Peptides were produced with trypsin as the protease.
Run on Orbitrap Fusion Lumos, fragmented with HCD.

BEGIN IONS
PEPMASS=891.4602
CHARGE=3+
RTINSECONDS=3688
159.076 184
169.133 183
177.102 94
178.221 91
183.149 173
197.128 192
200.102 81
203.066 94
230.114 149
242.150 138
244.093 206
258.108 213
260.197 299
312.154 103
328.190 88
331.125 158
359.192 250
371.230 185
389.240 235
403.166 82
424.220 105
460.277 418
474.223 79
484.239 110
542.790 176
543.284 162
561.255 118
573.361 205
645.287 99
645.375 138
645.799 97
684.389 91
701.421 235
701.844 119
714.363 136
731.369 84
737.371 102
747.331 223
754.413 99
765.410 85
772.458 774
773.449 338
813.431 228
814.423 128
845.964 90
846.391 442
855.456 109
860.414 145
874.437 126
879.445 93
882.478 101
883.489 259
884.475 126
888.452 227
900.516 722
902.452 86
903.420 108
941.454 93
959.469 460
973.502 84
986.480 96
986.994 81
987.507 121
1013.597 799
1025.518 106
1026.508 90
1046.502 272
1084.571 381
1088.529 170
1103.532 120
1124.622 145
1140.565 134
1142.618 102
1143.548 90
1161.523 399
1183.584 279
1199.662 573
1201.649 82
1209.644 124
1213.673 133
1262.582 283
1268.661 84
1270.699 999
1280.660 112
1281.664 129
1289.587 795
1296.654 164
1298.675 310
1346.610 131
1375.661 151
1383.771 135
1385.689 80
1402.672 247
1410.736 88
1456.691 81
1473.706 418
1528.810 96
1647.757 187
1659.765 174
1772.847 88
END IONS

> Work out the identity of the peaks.
260.197: y2 | 389.240: y3 | 460.277: y4 | 573.361: y5 | 701.421: y6 | 772.458: y7 | 900.516: y8 | 1013.597: y9 | 1199.662: y10 | 1270.699: y11 | 1383.771: y12 | 371.230: b3 | 543.284: b5 | 846.391: b8 | 959.469: b9 | 1046.502: b10 | 1161.523: b11 | 1289.587: b12 | 1402.672: b13 | 701.844: b13++ | 1473.706: b14 | 1659.765: b15 | 1772.847: b16 | 986.480: b18++ | 684.389: y6-NH3 | 883.489: y8-NH3 | 941.454: b9-H2O | 1456.691: b14-NH3 | 200.102: int QA | 203.066: int DS | 230.114: int AE(cam)-CO | 242.150: int QI | 244.093: int DQ | 258.108: int AE(cam) | 331.125: int SDQ

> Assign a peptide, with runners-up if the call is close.
KLEGDSTDLSDQIAE(cam)LQAQIAELK, 0.90

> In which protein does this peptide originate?
Myosin-9 (MYH9, P35579), residues 1052 to 1075.

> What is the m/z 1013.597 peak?
Ion y9 is the peak at m/z 1013.597: the last 9 residues (LQAQIAELK), charge 1+.

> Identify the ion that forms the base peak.
m/z 1270.699, ion y11, the last 11 residues (AELQAQIAELK), charge 1+.